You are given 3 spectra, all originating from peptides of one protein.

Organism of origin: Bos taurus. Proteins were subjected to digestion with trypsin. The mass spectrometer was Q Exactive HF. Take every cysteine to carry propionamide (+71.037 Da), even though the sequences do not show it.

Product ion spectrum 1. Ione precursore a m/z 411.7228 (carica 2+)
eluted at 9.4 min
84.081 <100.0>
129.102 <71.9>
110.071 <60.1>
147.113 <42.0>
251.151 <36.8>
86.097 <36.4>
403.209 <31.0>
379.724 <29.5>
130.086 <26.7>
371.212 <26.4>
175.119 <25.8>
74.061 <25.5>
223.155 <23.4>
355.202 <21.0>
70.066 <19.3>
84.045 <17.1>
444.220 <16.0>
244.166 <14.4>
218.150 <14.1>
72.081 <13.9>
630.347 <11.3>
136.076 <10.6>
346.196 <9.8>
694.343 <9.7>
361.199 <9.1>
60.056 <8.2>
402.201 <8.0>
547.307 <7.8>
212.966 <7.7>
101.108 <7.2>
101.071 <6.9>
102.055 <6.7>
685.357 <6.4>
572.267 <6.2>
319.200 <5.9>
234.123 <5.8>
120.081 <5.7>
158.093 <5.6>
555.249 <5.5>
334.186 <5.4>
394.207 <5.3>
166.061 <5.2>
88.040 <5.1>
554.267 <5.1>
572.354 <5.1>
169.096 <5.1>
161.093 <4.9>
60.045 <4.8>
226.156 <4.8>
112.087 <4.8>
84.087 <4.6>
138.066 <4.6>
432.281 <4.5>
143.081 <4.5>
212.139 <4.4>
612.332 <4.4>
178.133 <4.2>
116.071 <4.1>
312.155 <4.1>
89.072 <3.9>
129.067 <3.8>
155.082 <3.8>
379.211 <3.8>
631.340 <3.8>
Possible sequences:
* KM[+15.9949]DLTAK	firm
Fragment ions: y1 147.113 | y2 218.150 | y3 319.200 | y4 432.281 | y5 547.307 | y6 694.343 | y1-H2O 129.102 | y1-NH3 130.086 | y6-CH4SO 630.347 | b2-CH4SO 212.139 | b6-CH4SO 612.332 | a1 101.108 | precursor-CH4SO(2+) 379.724 | precursor-NH3(2+) 403.209 | immonium T 74.061 | immonium K-NH3 84.081 | immonium L/I 86.097 | immonium D 88.040

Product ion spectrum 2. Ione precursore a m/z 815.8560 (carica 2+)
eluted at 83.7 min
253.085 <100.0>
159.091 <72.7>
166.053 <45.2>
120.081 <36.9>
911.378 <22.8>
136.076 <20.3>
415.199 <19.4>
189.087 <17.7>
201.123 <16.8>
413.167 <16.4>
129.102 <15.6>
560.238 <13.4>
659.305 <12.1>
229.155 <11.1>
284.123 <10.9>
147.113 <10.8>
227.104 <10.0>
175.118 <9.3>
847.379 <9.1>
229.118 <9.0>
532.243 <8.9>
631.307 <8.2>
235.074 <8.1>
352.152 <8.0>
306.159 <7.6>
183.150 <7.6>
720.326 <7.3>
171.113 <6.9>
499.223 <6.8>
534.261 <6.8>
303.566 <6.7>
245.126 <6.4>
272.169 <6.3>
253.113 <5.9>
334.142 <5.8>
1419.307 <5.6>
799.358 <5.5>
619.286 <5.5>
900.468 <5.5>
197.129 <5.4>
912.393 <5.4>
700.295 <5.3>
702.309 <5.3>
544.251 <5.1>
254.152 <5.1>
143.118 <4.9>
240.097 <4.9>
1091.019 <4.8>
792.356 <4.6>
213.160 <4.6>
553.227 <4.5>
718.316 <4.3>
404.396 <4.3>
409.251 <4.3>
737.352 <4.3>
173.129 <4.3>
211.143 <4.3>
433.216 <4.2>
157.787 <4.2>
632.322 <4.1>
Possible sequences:
* DIWFGTPEGEFVSM[+15.9949]	firm
Fragment ions: y1 166.053 | y2 253.085 | y3 352.152 | y4 499.223 | y8 911.378 | b2 229.118 | b3 415.199 | b5 619.286 | b6 720.326 | y2-CH4SO 189.087 | y2-H2O 235.074 | y3-H2O 334.142 | y8-CH4SO 847.379 | b4-H2O 544.251 | a2 201.123 | internal-PE 227.104 | internal-PEG 284.123 | internal-PEGE 413.167 | internal-PEGEF 560.238 | internal-PEGEFV 659.305 | immonium F 120.081 | immonium W 159.091

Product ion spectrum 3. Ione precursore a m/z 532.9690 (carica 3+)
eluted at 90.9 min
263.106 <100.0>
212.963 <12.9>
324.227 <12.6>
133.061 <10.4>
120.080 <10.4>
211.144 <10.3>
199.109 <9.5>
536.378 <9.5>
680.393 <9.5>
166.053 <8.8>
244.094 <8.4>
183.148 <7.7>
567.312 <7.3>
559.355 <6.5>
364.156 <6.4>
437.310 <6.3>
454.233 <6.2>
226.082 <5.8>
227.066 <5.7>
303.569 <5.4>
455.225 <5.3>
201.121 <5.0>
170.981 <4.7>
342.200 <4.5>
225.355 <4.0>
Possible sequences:
* DQPIILVLLDITPM[+15.9949]	firm
Fragment ions: y1 166.053 | y2 263.106 | y3 364.156 | b2 244.094 | b4 454.233 | b5 567.312 | b6 680.393 | y2-CH4SO 199.109 | b2-H2O 226.082 | b2-NH3 227.066 | internal-PI-CO 183.148 | internal-PI 211.144 | internal-PII 324.227 | internal-LLD 342.200 | internal-PIIL 437.310 | internal-PIILV 536.378

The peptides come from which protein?
Malate dehydrogenase, cytoplasmic (MDH1, Q3T145).

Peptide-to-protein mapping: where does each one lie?
DQPIILVLLDITPM (33-46), DIWFGTPEGEFVSM (256-269), KMDLTAK (312-318).

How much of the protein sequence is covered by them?
The peptides cover 35 of the 334 residues, i.e. 10%.